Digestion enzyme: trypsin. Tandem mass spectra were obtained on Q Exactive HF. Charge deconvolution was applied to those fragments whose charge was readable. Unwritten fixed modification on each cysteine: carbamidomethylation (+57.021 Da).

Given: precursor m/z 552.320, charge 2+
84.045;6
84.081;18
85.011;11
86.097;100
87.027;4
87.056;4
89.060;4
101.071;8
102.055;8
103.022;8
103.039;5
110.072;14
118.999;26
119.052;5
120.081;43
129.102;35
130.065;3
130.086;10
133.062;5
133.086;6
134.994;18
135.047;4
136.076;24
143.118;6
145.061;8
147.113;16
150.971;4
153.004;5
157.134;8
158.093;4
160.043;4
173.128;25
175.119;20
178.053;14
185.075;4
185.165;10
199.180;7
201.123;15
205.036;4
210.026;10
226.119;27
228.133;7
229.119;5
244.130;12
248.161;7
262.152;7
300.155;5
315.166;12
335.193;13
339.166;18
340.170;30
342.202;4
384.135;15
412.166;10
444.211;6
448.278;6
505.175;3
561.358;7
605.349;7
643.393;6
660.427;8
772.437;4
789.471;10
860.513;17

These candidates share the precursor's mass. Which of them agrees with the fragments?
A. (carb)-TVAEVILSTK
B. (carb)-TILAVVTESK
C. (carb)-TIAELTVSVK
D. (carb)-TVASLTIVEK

Best fit: A
A count of matched b and y ions gives 12 for A, 2 for B, 2 for C and 6 for D.

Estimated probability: 85%
Ions assigned: {"84.05": "imm E-H2O", "84.08": "imm K-NH3", "86.10": "imm L/I", "102.06": "imm E", "129.10": "y1-H2O+", "130.09": "y1-NH3+", "145.06": "b1+", "147.11": "y1+", "226.12": "b2-H2O+", "244.13": "b2+", "248.16": "y2+", "300.16": "int VAE", "315.17": "b3+", "335.19": "y3+", "342.20": "int EVI", "444.21": "b4+", "448.28": "y4+", "561.36": "y5+", "660.43": "y6+", "789.47": "y7+", "860.51": "y8+"}